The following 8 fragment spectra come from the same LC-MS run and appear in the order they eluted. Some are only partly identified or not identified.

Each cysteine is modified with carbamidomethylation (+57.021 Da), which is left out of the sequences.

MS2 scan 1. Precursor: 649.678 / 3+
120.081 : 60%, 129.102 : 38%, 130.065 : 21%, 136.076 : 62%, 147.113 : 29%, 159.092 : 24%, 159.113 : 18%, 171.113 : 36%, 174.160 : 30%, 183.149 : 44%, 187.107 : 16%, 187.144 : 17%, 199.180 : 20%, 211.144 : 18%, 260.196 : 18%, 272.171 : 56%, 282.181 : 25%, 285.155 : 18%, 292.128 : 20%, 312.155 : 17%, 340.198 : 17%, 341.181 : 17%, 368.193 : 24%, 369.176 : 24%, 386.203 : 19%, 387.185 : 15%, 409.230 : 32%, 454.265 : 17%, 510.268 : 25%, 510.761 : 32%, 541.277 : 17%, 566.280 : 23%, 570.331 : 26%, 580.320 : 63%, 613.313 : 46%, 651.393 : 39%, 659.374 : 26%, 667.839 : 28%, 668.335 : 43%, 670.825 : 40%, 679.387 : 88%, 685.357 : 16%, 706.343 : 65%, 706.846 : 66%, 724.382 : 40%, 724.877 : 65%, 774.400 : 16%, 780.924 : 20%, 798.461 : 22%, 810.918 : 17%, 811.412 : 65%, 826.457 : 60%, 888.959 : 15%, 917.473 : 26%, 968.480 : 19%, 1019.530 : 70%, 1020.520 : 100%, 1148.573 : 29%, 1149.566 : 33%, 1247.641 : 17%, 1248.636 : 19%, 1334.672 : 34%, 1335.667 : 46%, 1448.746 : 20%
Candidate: LGNTILSVEPTHN[Deamidated]FYLK
ID confidence: 0.98
PTMs: deamidation on N13 | Explained intensity: 38% | Precursor neutral mass: 1946.012 Da
Peak annotations: 120.081 is immonium F; 129.102 is y1-H2O; 136.076 is immonium Y; 147.113 is y1; 171.113 is b2; 260.196 is y2; 285.155 is b3; 368.193 is b4-H2O; 369.176 is b4-NH3; 386.203 is b4; 510.761 is y8++; 566.280 is y9-H2O++; 570.331 is y4; 668.335 is y11++; 685.357 is y5; 724.877 is y12++; 798.461 is b8; 888.959 is y15++; 917.473 is y16++; 1020.520 is y8; 1149.566 is y9; 1248.636 is y10; 1335.667 is y11; 1448.746 is y12

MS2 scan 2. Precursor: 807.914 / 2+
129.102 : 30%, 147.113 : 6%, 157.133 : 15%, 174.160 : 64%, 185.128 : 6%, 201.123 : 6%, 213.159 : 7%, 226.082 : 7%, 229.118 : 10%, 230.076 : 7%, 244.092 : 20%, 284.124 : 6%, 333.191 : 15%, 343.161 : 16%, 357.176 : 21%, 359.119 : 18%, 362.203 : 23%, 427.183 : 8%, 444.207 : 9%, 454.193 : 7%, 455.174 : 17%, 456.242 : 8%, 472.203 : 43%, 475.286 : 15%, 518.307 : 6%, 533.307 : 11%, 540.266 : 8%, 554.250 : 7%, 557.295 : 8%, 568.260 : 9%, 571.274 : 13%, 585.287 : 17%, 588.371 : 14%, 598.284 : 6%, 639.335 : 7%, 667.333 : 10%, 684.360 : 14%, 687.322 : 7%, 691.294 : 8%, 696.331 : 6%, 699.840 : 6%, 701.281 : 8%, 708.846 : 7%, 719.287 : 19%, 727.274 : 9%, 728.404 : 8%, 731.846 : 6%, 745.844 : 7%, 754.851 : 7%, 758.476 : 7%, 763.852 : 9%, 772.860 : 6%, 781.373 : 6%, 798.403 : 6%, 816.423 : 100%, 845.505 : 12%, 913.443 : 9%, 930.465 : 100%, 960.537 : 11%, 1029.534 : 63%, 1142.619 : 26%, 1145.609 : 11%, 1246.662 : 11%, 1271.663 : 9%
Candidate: LDNELVNPGESLWK picked at isotope +1
ID confidence: 0.99
PTMs: none | Explained intensity: 64% | Precursor neutral mass: 1613.813 Da (M+1 peak)
Peak annotations: 129.102 is y1-H2O; 147.113 is y1; 201.123 is a2; 213.159 is int LV; 226.082 is int NE-H2O; 229.118 is b2; 230.076 is int DN; 244.092 is int NE; 284.124 is int PGE; 333.191 is y2; 343.161 is b3; 357.176 is int NEL; 359.119 is int DNE; 444.207 is a4; 454.193 is b4-H2O; 455.174 is b4-NH3; 456.242 is int NELV; 472.203 is b4; 533.307 is y4; 557.295 is a5; 568.260 is b5-NH3; 585.287 is b5; 667.333 is b6-NH3; 684.360 is b6; 781.373 is b7-NH3; 798.403 is b7; 816.423 is y7; 913.443 is y8-NH3; 930.465 is y8; 1029.534 is y9; 1142.619 is y10; 1271.663 is y11

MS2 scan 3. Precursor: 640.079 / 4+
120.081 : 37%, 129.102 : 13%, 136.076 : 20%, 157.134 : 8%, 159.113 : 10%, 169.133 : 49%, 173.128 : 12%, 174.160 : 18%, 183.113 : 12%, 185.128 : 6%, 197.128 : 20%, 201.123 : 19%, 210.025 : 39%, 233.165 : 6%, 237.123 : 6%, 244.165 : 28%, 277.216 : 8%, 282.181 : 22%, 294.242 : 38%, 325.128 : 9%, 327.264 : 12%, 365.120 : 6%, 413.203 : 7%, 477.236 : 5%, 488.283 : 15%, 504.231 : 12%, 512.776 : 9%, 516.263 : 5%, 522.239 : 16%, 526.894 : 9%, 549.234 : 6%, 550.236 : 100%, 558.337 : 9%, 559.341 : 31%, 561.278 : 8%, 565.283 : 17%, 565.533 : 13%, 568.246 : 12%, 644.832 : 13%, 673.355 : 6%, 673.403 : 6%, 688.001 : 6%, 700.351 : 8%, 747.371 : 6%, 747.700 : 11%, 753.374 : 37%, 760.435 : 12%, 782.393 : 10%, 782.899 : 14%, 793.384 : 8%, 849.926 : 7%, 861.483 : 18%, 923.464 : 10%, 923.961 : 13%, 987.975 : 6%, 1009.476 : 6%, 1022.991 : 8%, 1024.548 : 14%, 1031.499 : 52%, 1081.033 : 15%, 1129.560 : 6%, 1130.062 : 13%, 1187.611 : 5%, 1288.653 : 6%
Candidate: no confident match
Precursor neutral mass: 2556.287 Da

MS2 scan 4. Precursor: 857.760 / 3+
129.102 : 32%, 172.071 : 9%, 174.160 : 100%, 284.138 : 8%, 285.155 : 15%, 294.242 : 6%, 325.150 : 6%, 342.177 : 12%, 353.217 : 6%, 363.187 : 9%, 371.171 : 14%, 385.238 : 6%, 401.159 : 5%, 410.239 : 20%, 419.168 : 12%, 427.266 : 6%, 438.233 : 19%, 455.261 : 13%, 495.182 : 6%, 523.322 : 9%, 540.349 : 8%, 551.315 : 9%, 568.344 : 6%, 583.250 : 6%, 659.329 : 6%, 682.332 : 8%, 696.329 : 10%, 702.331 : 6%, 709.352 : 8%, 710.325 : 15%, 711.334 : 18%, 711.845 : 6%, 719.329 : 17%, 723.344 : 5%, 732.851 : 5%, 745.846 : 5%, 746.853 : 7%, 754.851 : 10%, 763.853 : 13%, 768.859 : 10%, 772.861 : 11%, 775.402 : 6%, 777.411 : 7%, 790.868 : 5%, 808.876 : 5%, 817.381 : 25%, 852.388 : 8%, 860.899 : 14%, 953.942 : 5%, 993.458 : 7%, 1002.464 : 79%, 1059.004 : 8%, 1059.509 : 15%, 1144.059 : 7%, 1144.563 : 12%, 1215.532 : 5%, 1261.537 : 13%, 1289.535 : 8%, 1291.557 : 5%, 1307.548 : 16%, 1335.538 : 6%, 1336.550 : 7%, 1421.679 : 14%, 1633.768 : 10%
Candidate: NGIGLIPWSPN[Deamidated]GGGVLCRPFDSEK
ID confidence: 0.90
PTMs: deamidation on N11 | Explained intensity: 49% | Precursor neutral mass: 2570.258 Da
Peak annotations: 129.102 is y1-H2O; 172.071 is b2; 285.155 is b3; 325.150 is b4-NH3; 342.177 is b4; 363.187 is y3; 371.171 is int PWS; 427.266 is a5; 438.233 is b5-NH3; 455.261 is b5; 540.349 is a6; 551.315 is b6-NH3; 568.344 is b6; 583.250 is int PWSPN[Deamidated]; 768.859 is y14++; 808.876 is y15-NH3++; 817.381 is y15++; 852.388 is y16-NH3++; 860.899 is y16++; 953.942 is y17++; 993.458 is y18-H2O++; 1002.464 is y18++; 1059.004 is y19++; 1059.509 is y19++ iso1; 1144.059 is y21++; 1144.563 is y21++ iso1; 1421.679 is y13; 1633.768 is y15

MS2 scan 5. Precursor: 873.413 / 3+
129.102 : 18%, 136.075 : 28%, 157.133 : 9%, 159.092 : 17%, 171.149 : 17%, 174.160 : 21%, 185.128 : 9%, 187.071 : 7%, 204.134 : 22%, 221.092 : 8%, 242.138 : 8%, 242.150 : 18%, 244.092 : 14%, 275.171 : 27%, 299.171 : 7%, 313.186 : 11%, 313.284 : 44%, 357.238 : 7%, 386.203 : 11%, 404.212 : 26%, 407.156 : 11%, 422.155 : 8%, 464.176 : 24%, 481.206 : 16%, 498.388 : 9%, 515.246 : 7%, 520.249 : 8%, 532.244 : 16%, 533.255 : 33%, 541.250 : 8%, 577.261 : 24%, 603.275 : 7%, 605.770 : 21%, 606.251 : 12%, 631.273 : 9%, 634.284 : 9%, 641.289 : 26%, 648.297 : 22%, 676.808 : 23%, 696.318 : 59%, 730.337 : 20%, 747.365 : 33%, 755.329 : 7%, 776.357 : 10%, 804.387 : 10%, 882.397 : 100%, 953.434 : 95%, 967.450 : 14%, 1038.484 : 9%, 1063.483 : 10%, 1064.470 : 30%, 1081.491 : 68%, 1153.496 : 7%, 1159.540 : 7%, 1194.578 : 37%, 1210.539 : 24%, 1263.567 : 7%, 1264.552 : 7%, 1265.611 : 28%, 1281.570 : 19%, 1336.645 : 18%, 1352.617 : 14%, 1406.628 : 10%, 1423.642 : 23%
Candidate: YGENLAVGYADGAAALQAWYEEAGK picked at isotope +1
ID confidence: 0.99
PTMs: none | Explained intensity: 80% | Precursor neutral mass: 2617.217 Da (M+1 peak)
Peak annotations: 129.102 is y1-H2O; 136.075 is immonium Y; 157.133 is int LA-CO; 159.092 is immonium W; 185.128 is int LA; 187.071 is int GE; 204.134 is y2; 221.092 is b2; 242.150 is int LQ; 244.092 is int EN; 275.171 is y3; 299.171 is int NLA; 313.186 is int ALQ; 386.203 is y4-H2O; 404.212 is y4; 407.156 is int GYAD; 422.155 is int YEE; 464.176 is b4; 515.246 is y5-H2O; 532.244 is y9-H2O++; 533.255 is y5; 541.250 is y9++; 577.261 is b5; 631.273 is b6-NH3; 648.297 is b6; 696.318 is y6; 730.337 is b7-NH3; 747.365 is b7; 804.387 is b8; 882.397 is y7; 953.434 is y8; 967.450 is b9; 1038.484 is b10; 1063.483 is y9-H2O; 1064.470 is y9-NH3; 1081.491 is y9; 1194.578 is y10; 1210.539 is b12; 1263.567 is b13-H2O; 1264.552 is b13-NH3; 1265.611 is y11; 1281.570 is b13; 1336.645 is y12; 1352.617 is b14; 1406.628 is b15-NH3; 1423.642 is b15

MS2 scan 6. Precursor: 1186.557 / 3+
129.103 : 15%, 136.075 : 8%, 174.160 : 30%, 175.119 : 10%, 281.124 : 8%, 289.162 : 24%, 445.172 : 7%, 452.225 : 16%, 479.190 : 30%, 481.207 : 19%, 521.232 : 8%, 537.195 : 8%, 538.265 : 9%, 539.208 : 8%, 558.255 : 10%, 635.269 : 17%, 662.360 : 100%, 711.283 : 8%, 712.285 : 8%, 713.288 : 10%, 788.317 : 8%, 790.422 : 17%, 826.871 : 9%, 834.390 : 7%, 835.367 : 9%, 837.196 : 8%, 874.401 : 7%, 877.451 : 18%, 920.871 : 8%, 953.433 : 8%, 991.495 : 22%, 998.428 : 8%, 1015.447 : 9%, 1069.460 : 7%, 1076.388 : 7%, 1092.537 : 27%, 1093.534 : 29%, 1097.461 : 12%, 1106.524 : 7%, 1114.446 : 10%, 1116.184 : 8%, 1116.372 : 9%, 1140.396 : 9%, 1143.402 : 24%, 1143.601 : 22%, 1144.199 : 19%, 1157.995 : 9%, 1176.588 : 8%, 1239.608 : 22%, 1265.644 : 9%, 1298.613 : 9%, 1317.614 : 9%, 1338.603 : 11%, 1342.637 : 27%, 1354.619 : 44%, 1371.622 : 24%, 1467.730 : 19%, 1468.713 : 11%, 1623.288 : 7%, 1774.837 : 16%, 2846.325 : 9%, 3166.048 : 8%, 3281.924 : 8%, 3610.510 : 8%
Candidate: QGEFIYNYDQLPNSLGSYLDFTNSQPLYNR picked at isotope +1
ID confidence: 0.60
Other candidates: QGEFIYNYDQLPN[Deamidated]SLGSYLDFTNSQPLYNR (0.15); QGEFIYNYDQ[Deamidated]LPNSLGSYLDFTNSQPLYNR (0.05)
Precursor neutral mass: 3556.649 Da (M+1 peak)
Peak annotations for the first candidate: 136.075 is immonium Y; 175.119 is y1; 289.162 is y2; 445.172 is b4-NH3; 452.225 is y3; 538.265 is y9-NH3++; 558.255 is b5-NH3; 662.360 is y5; 790.422 is y6; 835.367 is b7-NH3; 877.451 is y7; 991.495 is y8; 998.428 is b8-NH3; 1015.447 is b8; 1092.537 is y9; 1093.534 is y19++; 1239.608 is y10; 1371.622 is b11; 1467.730 is y12; 1774.837 is y15

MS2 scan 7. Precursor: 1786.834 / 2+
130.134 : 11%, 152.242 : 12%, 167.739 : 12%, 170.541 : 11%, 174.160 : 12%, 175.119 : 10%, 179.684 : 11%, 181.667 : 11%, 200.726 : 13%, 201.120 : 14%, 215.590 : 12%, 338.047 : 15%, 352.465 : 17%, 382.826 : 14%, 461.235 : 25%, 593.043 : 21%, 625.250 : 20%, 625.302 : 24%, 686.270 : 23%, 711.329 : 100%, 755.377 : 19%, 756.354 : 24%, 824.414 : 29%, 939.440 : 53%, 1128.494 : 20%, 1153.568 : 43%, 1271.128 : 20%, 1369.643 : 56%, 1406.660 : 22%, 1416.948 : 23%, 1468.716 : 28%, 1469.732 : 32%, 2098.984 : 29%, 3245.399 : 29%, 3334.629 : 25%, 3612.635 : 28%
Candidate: VFNVN[Deamidated]NNDNIDTIDSGLQEVTDTIDISYNAEK picked at isotope +1
ID confidence: 0.15
Other candidates: VFN[Deamidated]VNNNDNIDTIDSGLQEVTDTIDISYNAEK picked at isotope +1 (0.10); VFNVNNN[Deamidated]DNIDTIDSGLQEVTDTIDISYNAEK picked at isotope +1 (0.10); VFNVNN[Deamidated]NDNIDTIDSGLQEVTDTIDISYNAEK picked at isotope +1 (0.10)
Precursor neutral mass: 3571.653 Da (M+1 peak)
Peak annotations for the first candidate: 461.235 is y4; 711.329 is y6; 824.414 is y7; 939.440 is y8; 1128.494 is b10-NH3; 1153.568 is y10; 1369.643 is y12; 1468.716 is y13; 1469.732 is y13 iso1

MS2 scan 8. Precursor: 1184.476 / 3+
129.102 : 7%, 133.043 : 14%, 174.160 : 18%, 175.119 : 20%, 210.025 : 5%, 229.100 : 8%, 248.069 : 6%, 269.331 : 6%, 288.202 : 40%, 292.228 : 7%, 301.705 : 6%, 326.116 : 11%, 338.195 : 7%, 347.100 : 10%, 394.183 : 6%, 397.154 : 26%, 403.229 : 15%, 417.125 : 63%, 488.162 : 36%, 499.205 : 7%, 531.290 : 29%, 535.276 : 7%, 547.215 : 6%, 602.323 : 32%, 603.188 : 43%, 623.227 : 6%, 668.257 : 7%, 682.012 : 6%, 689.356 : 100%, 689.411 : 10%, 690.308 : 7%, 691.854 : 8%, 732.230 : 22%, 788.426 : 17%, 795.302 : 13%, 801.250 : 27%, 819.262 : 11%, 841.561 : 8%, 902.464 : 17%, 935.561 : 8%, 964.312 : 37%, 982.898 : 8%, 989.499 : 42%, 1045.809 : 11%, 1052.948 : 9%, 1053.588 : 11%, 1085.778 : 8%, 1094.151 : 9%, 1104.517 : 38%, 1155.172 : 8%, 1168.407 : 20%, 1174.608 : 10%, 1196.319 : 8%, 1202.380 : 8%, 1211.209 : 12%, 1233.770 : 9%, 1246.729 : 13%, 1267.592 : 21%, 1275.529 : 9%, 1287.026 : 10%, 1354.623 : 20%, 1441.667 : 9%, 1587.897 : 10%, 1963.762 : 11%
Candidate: CLCADESYWSELASCDCSSYDSNVSAQDLR picked at isotope +3
ID confidence: 0.99
PTMs: only the fixed ones | Explained intensity: 43% | Precursor neutral mass: 3550.406 Da (M+3 peak)
Peak annotations: 133.043 is a1; 175.119 is y1; 248.069 is int SC; 288.202 is y2; 347.100 is int CAD; 403.229 is y3; 531.290 is y4; 602.323 is y5; 689.356 is y6; 788.426 is y7; 902.464 is y8; 989.499 is y9; 1104.517 is y10; 1267.592 is y11; 1275.529 is y22++; 1354.623 is y12; 1441.667 is y13; 1963.762 is y17

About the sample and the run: The sample analysed here came from Candida albicans. Proteomic identification of proteins carried by extracellular vesicles isolated from 48-h biofilms of Candida albicans, used to study the vesicles' roles in caspofungin tolerance, biofilm detachment and proteolytic activity. The deposited run covers vesicles from strain SC5314. Sample conditions: strain: SC5314; material: biofilm-derived extracellular vesicles; medium: RPMI 1640 with HEPES; time: 48 h biofilm growth. The protease here was trypsin. The mass spectrometer used for acquisition was Q Exactive HF.